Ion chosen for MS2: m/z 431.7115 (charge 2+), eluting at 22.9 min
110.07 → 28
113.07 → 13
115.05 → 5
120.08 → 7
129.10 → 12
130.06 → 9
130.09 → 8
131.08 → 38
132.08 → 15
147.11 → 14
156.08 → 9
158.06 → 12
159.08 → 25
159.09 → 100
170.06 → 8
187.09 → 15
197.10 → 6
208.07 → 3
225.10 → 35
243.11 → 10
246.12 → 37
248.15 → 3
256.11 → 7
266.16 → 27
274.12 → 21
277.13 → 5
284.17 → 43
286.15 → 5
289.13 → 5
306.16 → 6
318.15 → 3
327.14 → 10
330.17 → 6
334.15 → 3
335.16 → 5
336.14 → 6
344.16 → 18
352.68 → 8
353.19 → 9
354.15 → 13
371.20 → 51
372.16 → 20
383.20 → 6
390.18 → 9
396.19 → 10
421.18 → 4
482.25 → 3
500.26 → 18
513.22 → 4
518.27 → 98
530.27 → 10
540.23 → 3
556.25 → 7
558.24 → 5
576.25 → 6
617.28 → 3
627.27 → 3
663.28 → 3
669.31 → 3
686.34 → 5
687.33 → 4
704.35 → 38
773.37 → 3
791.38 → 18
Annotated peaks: 147.11 is y1 +K, 284.17 is y2 +H, 371.20 is y3 +S, 518.27 is y4 +F, 704.35 is y5 +W, 352.68 is y5++, 791.38 is y6 +S, 396.19 is y6++, 159.08 is b2 +AS, 129.10 is y1-H2O, 130.09 is y1-NH3, 266.16 is y2-H2O, 353.19 is y3-H2O, 500.26 is y4-H2O, 686.34 is y5-H2O, 687.33 is y5-NH3, 344.16 is y5-NH3++, 773.37 is y6-H2O, 327.14 is b3-H2O, 131.08 is a2, 197.10 is SH-CO internal, 225.10 is SH internal, 246.12 is SW-CO internal, 256.11 is SW-H2O internal, 274.12 is SW internal, 306.16 is WF-CO internal, 334.15 is WF internal, 354.15 is FSH-H2O internal, 372.16 is FSH internal, 421.18 is SWF internal, 558.24 is WFSH internal, 110.07 is imm. H, 120.08 is imm. F, 159.09 is imm. W
Best match: ASWFSHK (99%)
Backbone bonds with an ion: 6 of 6

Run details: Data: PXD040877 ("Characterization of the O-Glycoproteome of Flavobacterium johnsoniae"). The sample was prepared from Flavobacterium johnsoniae UW101. Recorded for this sample: strain: UW101; material: soluble fraction; extract: SDS-PAGE gel bands, trypsin digest. Proteolysis: trypsin. Instrument for these spectra: Orbitrap Fusion Lumos.